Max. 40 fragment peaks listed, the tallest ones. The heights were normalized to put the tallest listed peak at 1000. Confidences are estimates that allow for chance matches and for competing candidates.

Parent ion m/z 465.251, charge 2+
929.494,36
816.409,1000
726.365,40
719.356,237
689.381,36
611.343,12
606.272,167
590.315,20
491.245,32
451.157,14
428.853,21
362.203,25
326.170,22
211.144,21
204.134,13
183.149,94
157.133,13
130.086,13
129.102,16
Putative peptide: IPLDESAGK
Estimated confidence: very strong
Modifications: none; Chemical formula: C40H68N10O15; Calculated monoisotopic mass: 928.4866 Da; Share of listed intensity explained: 94%; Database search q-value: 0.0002
Fragment matches: 129.102 y1-H2O, 130.086 y1-NH3, 183.149 a2, 204.134 y2, 211.144 b2, 326.170 internal-PLD, 362.203 y4, 491.245 y5, 606.272 y6, 719.356 y7, 726.365 b7, 816.409 y8, 929.494 p

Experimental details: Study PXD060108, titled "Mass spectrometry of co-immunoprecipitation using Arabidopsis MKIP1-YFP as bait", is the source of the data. Source species: Arabidopsis thaliana. Recorded for this sample: strain: Col-0; extract: anti-YFP co-immunoprecipitate. Digestion protease: trypsin. Note that the instrument was Q Exactive. Fragment m/z values are singly charged equivalents where a charge could be assigned, and as recorded otherwise.